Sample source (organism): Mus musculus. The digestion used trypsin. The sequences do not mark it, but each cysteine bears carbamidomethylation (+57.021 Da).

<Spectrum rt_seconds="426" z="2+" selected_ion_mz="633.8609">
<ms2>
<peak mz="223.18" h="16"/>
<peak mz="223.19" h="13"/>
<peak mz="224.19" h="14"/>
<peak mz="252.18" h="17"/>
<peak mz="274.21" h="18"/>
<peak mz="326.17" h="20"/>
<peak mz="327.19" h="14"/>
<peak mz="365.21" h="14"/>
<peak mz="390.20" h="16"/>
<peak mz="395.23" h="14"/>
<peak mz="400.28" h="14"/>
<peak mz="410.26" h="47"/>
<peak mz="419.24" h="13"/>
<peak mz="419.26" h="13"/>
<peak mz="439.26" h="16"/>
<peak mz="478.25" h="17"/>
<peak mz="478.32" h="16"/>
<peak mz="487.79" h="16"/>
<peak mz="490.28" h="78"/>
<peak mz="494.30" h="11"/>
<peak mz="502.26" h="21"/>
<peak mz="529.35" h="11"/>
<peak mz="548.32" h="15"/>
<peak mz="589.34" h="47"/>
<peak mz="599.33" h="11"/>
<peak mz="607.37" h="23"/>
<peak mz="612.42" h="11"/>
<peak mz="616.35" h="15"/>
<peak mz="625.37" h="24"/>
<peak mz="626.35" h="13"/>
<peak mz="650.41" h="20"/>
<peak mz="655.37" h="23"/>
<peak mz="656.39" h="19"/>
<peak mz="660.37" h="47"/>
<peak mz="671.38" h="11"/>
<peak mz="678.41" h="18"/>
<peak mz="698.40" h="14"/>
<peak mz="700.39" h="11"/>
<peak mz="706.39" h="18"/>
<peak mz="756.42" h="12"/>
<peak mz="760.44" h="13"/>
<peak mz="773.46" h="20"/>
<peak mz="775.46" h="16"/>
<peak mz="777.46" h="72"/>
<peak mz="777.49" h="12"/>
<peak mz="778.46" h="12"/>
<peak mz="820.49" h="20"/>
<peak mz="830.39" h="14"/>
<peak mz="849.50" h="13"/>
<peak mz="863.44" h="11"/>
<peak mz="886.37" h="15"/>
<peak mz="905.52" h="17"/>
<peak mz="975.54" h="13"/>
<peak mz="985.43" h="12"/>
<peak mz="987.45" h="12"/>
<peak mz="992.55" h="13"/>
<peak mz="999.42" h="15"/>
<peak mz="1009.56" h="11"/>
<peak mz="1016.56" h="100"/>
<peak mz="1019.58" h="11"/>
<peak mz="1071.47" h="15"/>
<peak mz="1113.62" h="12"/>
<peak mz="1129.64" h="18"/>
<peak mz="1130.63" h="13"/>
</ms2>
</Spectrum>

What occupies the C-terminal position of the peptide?
Lysine (K).

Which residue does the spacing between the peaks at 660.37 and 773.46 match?
Measured gap 113.09 versus residue mass 113.08: a match to leucine or isoleucine (L/I).

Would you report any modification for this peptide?
Negative.

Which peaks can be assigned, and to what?
589.34 -> y6, 660.37 -> y7 +A, 773.46 -> y8 +L, 1016.56 -> y11 +GSV, 1129.64 -> y12 +I, 607.37 -> b6, 777.46 -> b8 +AV, 905.52 -> b10 +AG, 992.55 -> b11 +S, 756.42 -> y8-17

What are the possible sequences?
HIGSVLAVAGSQK (very high)

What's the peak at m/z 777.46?
At m/z 777.46: b8, corresponding to the first 8 residues (HIGSVLAV), charge 1+.

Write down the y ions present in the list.
y6, y7, y8, y11 and y12.